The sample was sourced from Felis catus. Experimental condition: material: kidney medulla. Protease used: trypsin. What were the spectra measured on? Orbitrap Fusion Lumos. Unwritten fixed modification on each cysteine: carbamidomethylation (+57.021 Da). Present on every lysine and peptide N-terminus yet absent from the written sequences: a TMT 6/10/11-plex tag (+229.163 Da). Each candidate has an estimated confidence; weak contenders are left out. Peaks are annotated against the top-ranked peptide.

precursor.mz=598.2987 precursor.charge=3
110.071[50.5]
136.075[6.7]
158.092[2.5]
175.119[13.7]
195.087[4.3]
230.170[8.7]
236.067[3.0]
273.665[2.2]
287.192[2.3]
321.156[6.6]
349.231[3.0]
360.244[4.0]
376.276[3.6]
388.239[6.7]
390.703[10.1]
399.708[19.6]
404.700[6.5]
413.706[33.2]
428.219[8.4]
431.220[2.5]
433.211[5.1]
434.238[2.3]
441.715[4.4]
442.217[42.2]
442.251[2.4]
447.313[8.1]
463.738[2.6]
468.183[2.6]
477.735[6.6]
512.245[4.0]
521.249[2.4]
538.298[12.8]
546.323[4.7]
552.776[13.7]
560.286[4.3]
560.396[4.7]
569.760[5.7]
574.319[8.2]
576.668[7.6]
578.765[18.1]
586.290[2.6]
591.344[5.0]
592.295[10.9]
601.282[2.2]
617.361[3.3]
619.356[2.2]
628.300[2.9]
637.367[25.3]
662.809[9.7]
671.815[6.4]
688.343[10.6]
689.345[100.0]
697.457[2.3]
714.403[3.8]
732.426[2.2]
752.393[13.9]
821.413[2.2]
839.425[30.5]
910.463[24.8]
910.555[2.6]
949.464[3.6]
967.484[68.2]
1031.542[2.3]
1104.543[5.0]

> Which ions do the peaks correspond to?
y1 +R = 175.119; y4 +SLY = 538.298; y5 +V = 637.367; y6 +D = 752.393; y7 +S = 839.425; y8 +A = 910.463; y9 +G = 967.484; y10 +H = 1104.543; y10^2 = 552.776; b1 +G = 287.192; b2 +T = 388.239; b3 +W = 574.319; b4 +D = 689.345; b5^2 +H = 413.706; b6^2 +G = 442.217; b7^2 +A = 477.735; b8^2 +S = 521.249; b9^2 +D = 578.765; b10^2 +V = 628.300; b11^2 +S = 671.815; y1-17 = 158.092; y2-17 = 321.156; y3-17 = 434.238; y5-18 = 619.356; y7-18 = 821.413; y11-18^2 = 601.282; b5-18^2 = 404.700; b6-18^2 = 433.211; b8-18^2 = 512.245; b9-18^2 = 569.760; b11-18^2 = 662.809; a2 = 360.244; a3 = 546.323; prec-18^3 = 592.295; int(HG) = 195.087; imm(H) = 110.071; imm(Y) = 136.075; intact tag = 230.170

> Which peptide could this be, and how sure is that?
GTWDHGASDVSLYR
P(correct): 99%

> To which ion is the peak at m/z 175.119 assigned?
At m/z 175.119: y1, corresponding to the last residue (R), charge 1+.

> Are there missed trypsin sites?
None were missed.

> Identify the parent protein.
Collagen type XII alpha 1 chain (COL12A1, A0ABI7XGY5), residues 1672 to 1685.

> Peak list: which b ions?
b1, b2, b3, b4, b5, b6, b7, b8, b9, b10 and b11.